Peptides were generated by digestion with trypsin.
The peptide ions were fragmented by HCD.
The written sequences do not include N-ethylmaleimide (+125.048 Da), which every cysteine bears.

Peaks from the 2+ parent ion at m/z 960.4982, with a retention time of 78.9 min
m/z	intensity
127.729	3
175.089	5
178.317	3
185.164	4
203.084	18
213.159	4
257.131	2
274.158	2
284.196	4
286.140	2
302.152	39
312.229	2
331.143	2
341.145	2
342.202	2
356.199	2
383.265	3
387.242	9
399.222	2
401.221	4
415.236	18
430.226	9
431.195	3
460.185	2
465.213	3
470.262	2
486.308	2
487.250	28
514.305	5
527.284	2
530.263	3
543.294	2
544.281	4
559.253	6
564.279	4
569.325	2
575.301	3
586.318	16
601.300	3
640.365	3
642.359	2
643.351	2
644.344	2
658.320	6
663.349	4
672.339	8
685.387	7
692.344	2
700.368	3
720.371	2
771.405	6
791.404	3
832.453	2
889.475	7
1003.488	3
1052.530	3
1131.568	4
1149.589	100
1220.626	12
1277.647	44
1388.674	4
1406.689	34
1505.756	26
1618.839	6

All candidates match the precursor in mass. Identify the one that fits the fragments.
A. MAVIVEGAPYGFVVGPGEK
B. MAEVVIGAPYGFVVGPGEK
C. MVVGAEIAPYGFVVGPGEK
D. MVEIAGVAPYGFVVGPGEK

The answer is MAVIVEGAPYGFVVGPGEK, option A. How many b and y ions match? 21 for A, 17 for B, 12 for C and 14 for D.

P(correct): 99%
Fragment ions: 175.089 (a2); 185.164 (int. VI-CO); 203.084 (b2); 213.159 (int. VI); 274.158 (a3); 284.196 (int. AVI); 286.140 (int. VEG); 302.152 (b3); 312.229 (int. VIV); 341.145 (int. GPGE); 342.202 (int. IVE); 383.265 (int. AVIV); 387.242 (a4); 399.222 (int. IVEG); 415.236 (b4); 430.226 (y4); 465.213 (int. PYGF); 486.308 (a5); 487.250 (y5); 514.305 (b5); 564.279 (int. PYGFV); 575.301 (y11++); 586.318 (y6); 643.351 (b6); 663.349 (int. PYGFVV); 685.387 (y7); 700.368 (b7); 771.405 (b8); 832.453 (y8); 889.475 (y9); 1052.530 (y10); 1149.589 (y11); 1220.626 (y12); 1277.647 (y13); 1388.674 (y14-H2O); 1406.689 (y14); 1505.756 (y15); 1618.839 (y16)